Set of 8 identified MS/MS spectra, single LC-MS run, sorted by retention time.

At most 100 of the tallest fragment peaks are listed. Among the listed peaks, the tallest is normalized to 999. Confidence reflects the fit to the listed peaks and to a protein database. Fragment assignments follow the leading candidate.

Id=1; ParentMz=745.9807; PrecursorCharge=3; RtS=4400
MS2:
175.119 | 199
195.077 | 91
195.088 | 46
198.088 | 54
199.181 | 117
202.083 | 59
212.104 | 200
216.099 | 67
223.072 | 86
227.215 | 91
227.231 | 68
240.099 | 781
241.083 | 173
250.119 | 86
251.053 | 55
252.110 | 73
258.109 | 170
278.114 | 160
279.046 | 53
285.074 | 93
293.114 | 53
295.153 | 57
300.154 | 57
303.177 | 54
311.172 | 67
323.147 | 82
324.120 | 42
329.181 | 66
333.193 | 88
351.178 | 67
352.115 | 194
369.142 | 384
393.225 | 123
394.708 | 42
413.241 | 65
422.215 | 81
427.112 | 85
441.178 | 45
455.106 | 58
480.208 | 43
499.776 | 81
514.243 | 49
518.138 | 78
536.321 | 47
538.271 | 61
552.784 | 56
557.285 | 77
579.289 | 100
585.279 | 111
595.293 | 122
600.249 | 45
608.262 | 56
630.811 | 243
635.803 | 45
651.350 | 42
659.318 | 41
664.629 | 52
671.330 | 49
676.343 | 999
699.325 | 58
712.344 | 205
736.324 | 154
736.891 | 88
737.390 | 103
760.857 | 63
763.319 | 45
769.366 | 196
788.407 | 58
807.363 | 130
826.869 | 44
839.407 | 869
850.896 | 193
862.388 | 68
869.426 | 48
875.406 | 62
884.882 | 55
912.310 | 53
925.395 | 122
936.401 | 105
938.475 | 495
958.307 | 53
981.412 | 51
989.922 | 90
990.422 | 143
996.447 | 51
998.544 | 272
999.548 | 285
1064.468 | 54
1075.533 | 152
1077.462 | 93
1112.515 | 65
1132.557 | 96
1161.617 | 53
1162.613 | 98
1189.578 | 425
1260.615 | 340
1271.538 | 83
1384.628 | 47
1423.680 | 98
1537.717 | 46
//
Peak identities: 175.119 is y1 +R; 393.225 is y3 +AF; 579.289 is y5 +GE; 676.343 is y6 +P; 839.407 is y7 +Y; 938.475 is y8 +V; 1075.533 is y9 +H; 538.271 is y9 2+; 1132.557 is y10 +G; 1189.578 is y11 +G; 595.293 is y11 2+; 1260.615 is y12 +A; 630.811 is y12 2+; 1423.680 is y13 +Y; 712.344 is y13 2+; 1537.717 is y14 +N; 769.366 is y14 2+; 850.896 is y15 2+ +Y; 925.395 is y16 2+ +C[+45.9877]; 989.922 is y17 2+ +E; 258.109 is b2 +EQ; 659.318 is y6-NH3; 760.857 is y14-NH3 2+; 981.412 is y17-NH3 2+; 240.099 is b2-H2O; 241.083 is b2-NH3; 369.142 is b3-H2O; 518.138 is b4-H2O; 958.307 is b7-H2O; 195.088 is GH internal; 250.119 is YN-CO internal; 251.053 is EC[+45.9877]-CO internal; 252.110 is GGH internal; 278.114 is YN internal; 279.046 is EC[+45.9877] internal; 323.147 is AGGH internal; 351.178 is GGHV internal; 427.112 is C[+45.9877]YN internal; 441.178 is YNY internal; 990.422 is y17 2+ M+1
Match: EQEC[+45.9877]YNYAGGHVYPGEAFR - 90%
Organism: Danio rerio

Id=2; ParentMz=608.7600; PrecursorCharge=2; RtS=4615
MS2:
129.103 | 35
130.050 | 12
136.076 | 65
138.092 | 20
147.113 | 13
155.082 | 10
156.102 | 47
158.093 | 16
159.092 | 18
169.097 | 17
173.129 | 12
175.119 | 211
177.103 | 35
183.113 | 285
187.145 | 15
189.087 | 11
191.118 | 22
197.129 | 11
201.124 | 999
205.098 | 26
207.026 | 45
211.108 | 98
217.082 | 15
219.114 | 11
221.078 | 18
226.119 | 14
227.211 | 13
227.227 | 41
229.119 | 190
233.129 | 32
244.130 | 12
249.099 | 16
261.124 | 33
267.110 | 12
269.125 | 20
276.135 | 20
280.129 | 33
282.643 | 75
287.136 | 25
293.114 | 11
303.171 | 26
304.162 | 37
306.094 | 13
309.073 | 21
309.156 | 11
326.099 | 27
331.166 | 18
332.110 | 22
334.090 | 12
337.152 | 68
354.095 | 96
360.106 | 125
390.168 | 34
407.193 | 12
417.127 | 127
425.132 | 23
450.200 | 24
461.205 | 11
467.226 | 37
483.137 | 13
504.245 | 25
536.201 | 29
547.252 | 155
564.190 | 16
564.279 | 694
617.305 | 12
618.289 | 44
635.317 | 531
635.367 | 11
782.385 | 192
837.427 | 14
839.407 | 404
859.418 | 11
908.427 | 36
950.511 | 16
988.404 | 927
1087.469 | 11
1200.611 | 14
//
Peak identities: 175.119 is y1 +R; 304.162 is y2 +E; 467.226 is y3 +Y; 564.279 is y4 +P; 635.317 is y5 +A; 782.385 is y6 +F; 839.407 is y7 +G; 988.404 is y8 +C[+45.9877]; 1087.469 is y9 +V; 229.119 is b2 +EV; 158.093 is y1-NH3; 287.136 is y2-NH3; 450.200 is y3-NH3; 547.252 is y4-NH3; 617.305 is y5-H2O; 618.289 is y5-NH3; 309.156 is y5-H2O 2+; 211.108 is b2-H2O; 360.106 is b3-H2O; 417.127 is b4-H2O; 564.190 is b5-H2O; 201.124 is a2; 169.097 is AP internal; 177.103 is GF-CO internal; 191.118 is FA-CO internal; 205.098 is GF internal; 207.026 is C[+45.9877]G internal; 219.114 is FA internal; 233.129 is PY-CO internal; 261.124 is PY internal; 276.135 is GFA internal; 293.114 is YE internal; 306.094 is VC[+45.9877]G internal; 354.095 is C[+45.9877]GF internal; 390.168 is PYE internal; 425.132 is C[+45.9877]GFA internal; 461.205 is APYE internal; 136.076 is immonium Y
Match: EVC[+45.9877]GFAPYER - 90%
Organism: Danio rerio

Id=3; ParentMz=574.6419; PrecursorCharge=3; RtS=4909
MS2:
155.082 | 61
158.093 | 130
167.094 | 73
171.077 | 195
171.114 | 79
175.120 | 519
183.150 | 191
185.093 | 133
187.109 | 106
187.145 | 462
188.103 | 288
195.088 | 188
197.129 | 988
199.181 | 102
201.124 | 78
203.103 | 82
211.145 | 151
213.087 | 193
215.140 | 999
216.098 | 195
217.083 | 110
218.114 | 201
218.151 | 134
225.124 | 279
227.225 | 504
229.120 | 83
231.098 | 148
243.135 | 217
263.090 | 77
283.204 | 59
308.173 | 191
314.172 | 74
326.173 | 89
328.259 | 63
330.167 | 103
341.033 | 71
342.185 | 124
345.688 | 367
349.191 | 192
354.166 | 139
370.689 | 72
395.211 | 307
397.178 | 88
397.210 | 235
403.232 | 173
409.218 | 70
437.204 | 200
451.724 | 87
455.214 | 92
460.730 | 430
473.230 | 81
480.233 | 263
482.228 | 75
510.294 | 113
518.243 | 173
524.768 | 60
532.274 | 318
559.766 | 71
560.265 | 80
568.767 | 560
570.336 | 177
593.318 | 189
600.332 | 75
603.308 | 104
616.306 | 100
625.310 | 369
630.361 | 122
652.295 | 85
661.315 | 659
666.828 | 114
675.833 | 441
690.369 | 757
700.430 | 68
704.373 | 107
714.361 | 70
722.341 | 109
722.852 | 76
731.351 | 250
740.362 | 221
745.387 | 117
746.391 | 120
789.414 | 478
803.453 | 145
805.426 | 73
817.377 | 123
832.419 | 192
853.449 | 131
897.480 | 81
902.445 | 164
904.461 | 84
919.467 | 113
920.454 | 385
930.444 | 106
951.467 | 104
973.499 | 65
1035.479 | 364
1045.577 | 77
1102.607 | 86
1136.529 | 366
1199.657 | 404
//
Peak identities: 218.151 is y2 +AK; 349.191 is y3 +M; 480.233 is y4 +M; 593.318 is y5 +L; 690.369 is y6 +P; 345.688 is y6 2+; 803.453 is y7 +L; 1045.577 is y9 +LE; 1102.607 is y10 +G; 1199.657 is y11 +P; 600.332 is y11 2+; 216.098 is b2 +NT; 919.467 is b9; 201.124 is y2-NH3; 330.167 is b7-H2O 2+; 902.445 is b9-NH3; 451.724 is b9-NH3 2+; 188.103 is a2
Match: NTIGHPGLELPLMMAK - 99%
Organism: Danio rerio
Another precursor seems to contribute: ELETLTDMKEELDR [z=3] - 175.120 is y1; 243.135 is b2; 403.232 is y3; 532.274 is y4; 661.315 is y5; 789.414 is y6; 920.454 is y7; 1035.479 is y8; 1136.529 is y9

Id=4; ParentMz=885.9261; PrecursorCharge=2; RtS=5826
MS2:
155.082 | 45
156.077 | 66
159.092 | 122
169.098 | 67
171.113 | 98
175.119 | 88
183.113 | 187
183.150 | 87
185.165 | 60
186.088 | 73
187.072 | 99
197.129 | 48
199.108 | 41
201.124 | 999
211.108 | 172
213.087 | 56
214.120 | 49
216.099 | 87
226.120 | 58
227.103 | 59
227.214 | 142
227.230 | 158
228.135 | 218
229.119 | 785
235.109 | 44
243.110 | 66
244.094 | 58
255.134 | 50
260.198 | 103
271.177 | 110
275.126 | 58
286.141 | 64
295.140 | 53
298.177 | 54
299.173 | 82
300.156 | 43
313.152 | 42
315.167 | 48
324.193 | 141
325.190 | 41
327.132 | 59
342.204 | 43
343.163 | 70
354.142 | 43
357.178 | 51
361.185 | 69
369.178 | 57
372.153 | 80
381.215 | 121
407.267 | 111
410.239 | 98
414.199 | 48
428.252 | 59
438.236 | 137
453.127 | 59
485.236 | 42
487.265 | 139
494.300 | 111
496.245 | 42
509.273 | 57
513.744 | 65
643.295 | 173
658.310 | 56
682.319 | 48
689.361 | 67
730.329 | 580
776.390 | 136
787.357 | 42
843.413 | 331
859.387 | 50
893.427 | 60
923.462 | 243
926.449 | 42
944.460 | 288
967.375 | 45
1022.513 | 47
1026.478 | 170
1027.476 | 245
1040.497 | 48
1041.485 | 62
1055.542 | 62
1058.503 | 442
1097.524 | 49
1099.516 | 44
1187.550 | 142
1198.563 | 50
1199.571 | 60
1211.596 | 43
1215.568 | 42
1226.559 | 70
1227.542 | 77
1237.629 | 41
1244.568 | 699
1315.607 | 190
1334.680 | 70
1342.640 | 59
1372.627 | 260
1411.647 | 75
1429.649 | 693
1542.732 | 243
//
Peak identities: 260.198 is y2 +IK; 407.267 is y3 +F; 494.300 is y4 +S; 643.295 is y5 +C[+45.9877]; 730.329 is y6 +S; 843.413 is y7 +L; 944.460 is y8 +T; 1058.503 is y9 +N; 1187.550 is y10 +E; 1244.568 is y11 +G; 1315.607 is y12 +A; 658.310 is y12 2+; 1372.627 is y13 +G; 1429.649 is y14 +G; 1542.732 is y15 +L; 229.119 is b2 +EV; 342.204 is b3 +L; 926.449 is y8-H2O; 1040.497 is y9-H2O; 1041.485 is y9-NH3; 1226.559 is y11-H2O; 1227.542 is y11-NH3; 1411.647 is y14-H2O; 211.108 is b2-H2O; 324.193 is b3-H2O; 381.215 is b4-H2O; 438.236 is b5-H2O; 509.273 is b6-H2O; 201.124 is a2; 171.113 is LG internal; 186.088 is GGA internal; 187.072 is GE internal; 216.099 is NT internal; 228.135 is LGG internal; 235.109 is SF internal; 243.110 is GGAG internal; 244.094 is EN internal; 299.173 is LGGA internal; 372.153 is AGEN internal
Match: EVLGGAGENTLSC[+45.9877]SFIK - 90%
Organism: Danio rerio

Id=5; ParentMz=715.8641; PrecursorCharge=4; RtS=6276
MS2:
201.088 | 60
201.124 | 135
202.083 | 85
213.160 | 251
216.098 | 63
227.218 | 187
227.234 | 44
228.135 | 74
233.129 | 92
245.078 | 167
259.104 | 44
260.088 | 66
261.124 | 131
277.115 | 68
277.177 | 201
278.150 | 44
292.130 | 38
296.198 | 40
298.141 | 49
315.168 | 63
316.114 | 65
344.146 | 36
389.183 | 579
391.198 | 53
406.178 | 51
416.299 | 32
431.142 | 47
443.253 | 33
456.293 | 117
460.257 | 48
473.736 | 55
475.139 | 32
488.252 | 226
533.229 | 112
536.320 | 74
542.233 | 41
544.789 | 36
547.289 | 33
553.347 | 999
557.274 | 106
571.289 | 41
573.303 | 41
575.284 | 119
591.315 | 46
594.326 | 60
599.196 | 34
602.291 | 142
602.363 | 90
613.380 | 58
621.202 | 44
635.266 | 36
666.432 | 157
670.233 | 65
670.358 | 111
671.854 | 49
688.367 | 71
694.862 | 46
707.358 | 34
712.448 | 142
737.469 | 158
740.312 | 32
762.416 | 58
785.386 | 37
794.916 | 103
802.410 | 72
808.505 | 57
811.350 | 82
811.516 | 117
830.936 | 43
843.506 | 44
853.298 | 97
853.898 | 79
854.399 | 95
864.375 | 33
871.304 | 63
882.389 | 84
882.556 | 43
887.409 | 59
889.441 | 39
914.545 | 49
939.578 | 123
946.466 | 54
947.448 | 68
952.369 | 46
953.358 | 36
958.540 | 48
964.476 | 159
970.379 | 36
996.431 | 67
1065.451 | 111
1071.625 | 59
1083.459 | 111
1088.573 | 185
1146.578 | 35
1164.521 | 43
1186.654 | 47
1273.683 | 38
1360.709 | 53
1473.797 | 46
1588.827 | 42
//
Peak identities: 456.293 is y4; 553.347 is y5 +P; 277.177 is y5 2+; 666.432 is y6 +I; 737.469 is y7 +A; 808.505 is y8 +A; 201.124 is b2 +VT; 443.253 is b4 +LE; 762.416 is b6 +YR; 958.540 is b8 +PV; 1071.625 is b9 +I; 536.320 is b9 2+; 1186.654 is b10 +D; 1273.683 is b11 +S; 1360.709 is b12 +S; 1473.797 is b13 +L; 1588.827 is b14 +D; 794.916 is b14 2+; 296.198 is b3-H2O; 671.854 is b12-H2O 2+; 316.114 is DAE internal; 431.142 is DAED internal
Match: VTLEYRPVIDSSLDAEDC[+45.9877]AAIPPAIR - 90%
Organism: Danio rerio

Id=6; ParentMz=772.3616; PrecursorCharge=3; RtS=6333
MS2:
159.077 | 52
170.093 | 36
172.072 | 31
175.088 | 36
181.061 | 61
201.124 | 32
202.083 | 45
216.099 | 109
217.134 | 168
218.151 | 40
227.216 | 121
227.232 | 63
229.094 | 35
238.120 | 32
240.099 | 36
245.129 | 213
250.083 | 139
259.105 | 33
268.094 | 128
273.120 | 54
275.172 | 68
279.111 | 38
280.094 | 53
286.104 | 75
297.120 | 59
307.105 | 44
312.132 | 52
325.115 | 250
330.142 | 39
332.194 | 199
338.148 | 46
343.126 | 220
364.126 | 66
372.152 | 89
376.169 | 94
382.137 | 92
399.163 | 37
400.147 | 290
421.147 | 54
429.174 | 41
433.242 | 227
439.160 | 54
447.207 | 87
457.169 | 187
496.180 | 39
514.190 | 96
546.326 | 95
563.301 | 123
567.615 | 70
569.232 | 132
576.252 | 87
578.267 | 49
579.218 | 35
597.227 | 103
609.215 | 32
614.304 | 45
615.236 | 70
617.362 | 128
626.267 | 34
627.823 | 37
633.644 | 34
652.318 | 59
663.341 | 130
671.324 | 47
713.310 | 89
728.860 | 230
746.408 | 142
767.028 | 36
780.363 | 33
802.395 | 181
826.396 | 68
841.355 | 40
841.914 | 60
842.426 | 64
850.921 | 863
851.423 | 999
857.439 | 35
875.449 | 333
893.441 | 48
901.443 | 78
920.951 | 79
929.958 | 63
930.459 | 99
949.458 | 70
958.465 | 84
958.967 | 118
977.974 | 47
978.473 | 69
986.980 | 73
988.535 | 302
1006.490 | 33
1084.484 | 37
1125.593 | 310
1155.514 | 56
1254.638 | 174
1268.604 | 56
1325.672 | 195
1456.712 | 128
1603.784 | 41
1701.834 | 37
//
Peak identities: 218.151 is y2 +AK; 275.172 is y3 +G; 332.194 is y4 +G; 433.242 is y5 +T; 546.326 is y6 +L; 617.362 is y7 +A; 746.408 is y8 +E; 875.449 is y9 +E; 988.535 is y10 +L; 1125.593 is y11 +H; 563.301 is y11 2+; 1254.638 is y12 +E; 627.823 is y12 2+; 1325.672 is y13 +A; 663.341 is y13 2+; 1456.712 is y14 +M; 728.860 is y14 2+; 1603.784 is y15 +F; 802.395 is y15 2+; 850.921 is y16 2+ +P; 901.443 is y17 2+ +T; 929.958 is y18 2+ +G; 958.465 is y19 2+ +G; 986.980 is y20 2+ +G; 286.104 is b3 +(-17.03)-QSS; 343.126 is b4 +G; 400.147 is b5 +G; 457.169 is b6 +G; 514.190 is b7 +G; 615.236 is b8 +T; 201.124 is y2-NH3; 857.439 is y9-H2O; 841.914 is y16-H2O 2+; 920.951 is y18-H2O 2+; 949.458 is y19-H2O 2+; 977.974 is y20-H2O 2+; 978.473 is y20-NH3 2+; 1006.490 is y21-H2O 2+; 181.061 is b2-H2O; 268.094 is b3-H2O; 325.115 is b4-H2O; 382.137 is b5-H2O; 439.160 is b6-H2O; 496.180 is b7-H2O; 597.227 is b8-H2O; 841.355 is b10-H2O; 372.152 is a5; 429.174 is a6; 159.077 is GT internal; 172.072 is GGG internal; 202.083 is SGG internal; 216.099 is GGT internal; 217.134 is PF-CO internal; 229.094 is GGGG internal; 245.129 is PF internal; 259.105 is SGGG internal; 273.120 is GGGT internal; 338.148 is AEH internal; 376.169 is PFM internal; 447.207 is PFMA internal; 576.252 is PFMAE internal; 713.310 is PFMAEH internal; 851.423 is y16 2+ M+1; 930.459 is y18 2+ M+1; 958.967 is y19 2+ M+1
Match: (-17.03)-QSSGGGGTPFMAEHLEEALTGGAK - 99%
Organism: Danio rerio

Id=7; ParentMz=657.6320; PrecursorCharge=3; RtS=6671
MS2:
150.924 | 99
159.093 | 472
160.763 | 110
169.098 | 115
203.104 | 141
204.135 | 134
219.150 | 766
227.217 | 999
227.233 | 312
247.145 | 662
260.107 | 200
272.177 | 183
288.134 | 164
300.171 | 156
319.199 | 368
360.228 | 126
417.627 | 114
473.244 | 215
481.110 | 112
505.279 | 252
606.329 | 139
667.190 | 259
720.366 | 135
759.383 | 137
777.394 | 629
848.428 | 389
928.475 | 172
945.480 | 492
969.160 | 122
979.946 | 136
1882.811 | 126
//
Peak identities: 319.199 is y3 +TAK; 505.279 is y4 +W; 606.329 is y5 +T; 720.366 is y6 +N; 777.394 is y7 +G; 848.428 is y8 +A; 945.480 is y9 +P; 473.244 is y9 2+; 247.145 is b2 +VF; 360.228 is b3 +I; 759.383 is y7-H2O; 219.150 is a2; 169.098 is PA internal; 272.177 is IW-CO internal; 288.134 is WT internal; 300.171 is IW internal; 481.110 is TC[+45.9877]DD internal; 159.093 is immonium W
Match: VFIWTC[+45.9877]DDPAGNTWTAK - 90%
Organism: Danio rerio

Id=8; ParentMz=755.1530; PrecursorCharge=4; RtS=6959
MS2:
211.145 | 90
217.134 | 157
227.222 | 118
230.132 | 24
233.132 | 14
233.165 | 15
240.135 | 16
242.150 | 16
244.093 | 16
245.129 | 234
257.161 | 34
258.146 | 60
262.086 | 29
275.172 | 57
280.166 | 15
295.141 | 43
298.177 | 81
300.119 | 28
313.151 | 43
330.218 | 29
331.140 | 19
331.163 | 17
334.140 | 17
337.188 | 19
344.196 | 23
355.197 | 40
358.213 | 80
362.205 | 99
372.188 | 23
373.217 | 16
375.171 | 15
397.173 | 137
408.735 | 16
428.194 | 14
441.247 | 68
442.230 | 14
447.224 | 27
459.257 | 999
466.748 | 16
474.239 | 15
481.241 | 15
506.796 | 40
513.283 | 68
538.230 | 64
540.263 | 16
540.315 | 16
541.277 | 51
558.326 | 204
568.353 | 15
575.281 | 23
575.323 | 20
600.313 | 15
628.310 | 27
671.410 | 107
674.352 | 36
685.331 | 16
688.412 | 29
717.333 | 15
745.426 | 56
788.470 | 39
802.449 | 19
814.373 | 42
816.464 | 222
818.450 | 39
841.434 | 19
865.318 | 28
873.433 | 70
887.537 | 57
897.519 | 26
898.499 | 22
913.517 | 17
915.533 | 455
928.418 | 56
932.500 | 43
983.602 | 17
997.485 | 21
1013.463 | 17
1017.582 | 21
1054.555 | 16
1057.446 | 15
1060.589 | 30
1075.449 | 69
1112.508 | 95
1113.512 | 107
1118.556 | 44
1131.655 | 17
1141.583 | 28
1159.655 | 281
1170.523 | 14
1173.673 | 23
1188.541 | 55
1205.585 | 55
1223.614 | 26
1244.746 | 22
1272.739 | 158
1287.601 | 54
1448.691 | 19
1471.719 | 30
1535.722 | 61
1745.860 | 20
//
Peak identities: 275.172 is y2 +QK; 362.205 is y3 +S; 459.257 is y4 +P; 230.132 is y4 2+; 558.326 is y5 +V; 671.410 is y6 +I; 818.450 is y7 +M(+15.99); 466.748 is y8 2+ +N; 1118.556 is y10 +GE; 1205.585 is y11 +S; 1448.691 is y13 +GW; 1535.722 is y14 +S; 1745.860 is y16 +PI; 873.433 is y16 2+; 575.323 is b5; 745.426 is b7 +IG; 373.217 is b7 2+; 816.464 is b8 +A; 408.735 is b8 2+; 915.533 is b9 +V; 506.796 is b10 2+ +P; 1159.655 is b11 +F; 1272.739 is b12 +I; 257.161 is y2-H2O; 258.146 is y2-NH3; 344.196 is y3-H2O; 441.247 is y4-H2O; 442.230 is y4-NH3; 540.315 is y5-H2O; 1054.555 is y10-CH4SO; 1141.583 is y11-CH4SO; 1471.719 is y14-CH4SO; 841.434 is y16-CH4SO 2+; 897.519 is b9-H2O; 898.499 is b9-NH3; 788.470 is a8; 887.537 is a9; 1131.655 is a11; 1244.746 is a12; 211.145 is IP internal; 217.134 is PF-CO internal; 242.150 is IGA internal; 244.093 is EN internal; 245.129 is PF internal; 262.086 is NM(+15.99) internal; 280.166 is PIS-H2O internal; 295.141 is PSQ-H2O internal; 298.177 is PIS internal; 313.151 is PSQ internal; 331.140 is SGW internal; 334.140 is GFE internal; 355.197 is PISG internal; 358.213 is PFI internal; 375.171 is NM(+15.99)I internal; 447.224 is IGFE internal; 474.239 is NM(+15.99)IV internal; 541.277 is PISGW internal; 568.353 is PFIPI internal; 628.310 is PISGWS internal
Match: KIGFEIGAVPFIPISGWSGENM(+15.99)IVPSQK - 99%
Organism: Danio rerio

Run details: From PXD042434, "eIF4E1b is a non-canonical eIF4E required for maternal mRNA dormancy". Organism(s): Danio rerio. Anti-GFP agarose immunoprecipitation from oocyte or embryo lysates, on-bead tryptic digestion; nanoLC (PepMap C18, 120 min gradient) on Orbitrap Exploris 480 or Orbitrap Eclipse with FAIMS, data-dependent acquisition. For digestion, trypsin was used. Fragmented by HCD.